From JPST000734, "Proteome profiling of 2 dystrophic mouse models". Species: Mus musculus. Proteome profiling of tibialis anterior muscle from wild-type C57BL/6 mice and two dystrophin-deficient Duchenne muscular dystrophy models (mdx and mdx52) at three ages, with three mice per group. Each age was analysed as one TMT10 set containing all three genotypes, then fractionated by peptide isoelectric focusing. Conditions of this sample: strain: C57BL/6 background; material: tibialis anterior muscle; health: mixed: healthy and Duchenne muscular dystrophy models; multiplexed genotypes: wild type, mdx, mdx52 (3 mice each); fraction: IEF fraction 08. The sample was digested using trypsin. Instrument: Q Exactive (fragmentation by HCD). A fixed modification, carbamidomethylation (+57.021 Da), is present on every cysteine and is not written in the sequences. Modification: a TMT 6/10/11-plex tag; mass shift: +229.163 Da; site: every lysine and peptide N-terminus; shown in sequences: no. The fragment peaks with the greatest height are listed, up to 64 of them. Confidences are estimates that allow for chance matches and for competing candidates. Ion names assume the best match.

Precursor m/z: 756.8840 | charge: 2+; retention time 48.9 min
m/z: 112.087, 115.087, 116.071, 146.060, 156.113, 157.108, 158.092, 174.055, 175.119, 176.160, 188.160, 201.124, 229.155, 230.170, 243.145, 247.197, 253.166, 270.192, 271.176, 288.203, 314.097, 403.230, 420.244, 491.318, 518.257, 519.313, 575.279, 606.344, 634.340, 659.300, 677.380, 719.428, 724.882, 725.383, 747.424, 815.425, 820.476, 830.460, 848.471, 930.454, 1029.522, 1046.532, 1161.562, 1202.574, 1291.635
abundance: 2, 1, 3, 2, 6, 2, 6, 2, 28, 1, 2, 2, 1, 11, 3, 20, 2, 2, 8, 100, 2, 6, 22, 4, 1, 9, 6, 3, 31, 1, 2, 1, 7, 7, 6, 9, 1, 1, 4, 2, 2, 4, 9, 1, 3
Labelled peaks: 175.119 [y1]; 288.203 [y2]; 403.230 [y3]; 518.257 [y4]; 420.244 [b1]; 519.313 [b2]; 634.340 [b3]; 747.424 [b4]; 848.471 [b5]; 157.108 [y1-18]; 158.092 [y1-17]; 270.192 [y2-18]; 271.176 [y2-17]; 815.425 [y7-64]; 930.454 [y8-64]; 1029.522 [y9-64]; 830.460 [b5-18]; 1046.532 [b7-64]; 1161.562 [b8-64]; 491.318 [a2]; 606.344 [a3]; 719.428 [a4]; 820.476 [a5]; 724.882 [parent-64^2]; 112.087 [immonium R-17]; 230.170 [tag ion]; 725.383 [parent-64^2 iso1]
Hits:
1. W(+3.99)VDLTM(+15.99)DDIR | 90%
Precursor mass error: +2.7 ppm
Bonds covered: 9 of 9
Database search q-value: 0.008
Species: Mus musculus
Precursor neutral mass: 1511.753 Da
Order not shown by the fragments: none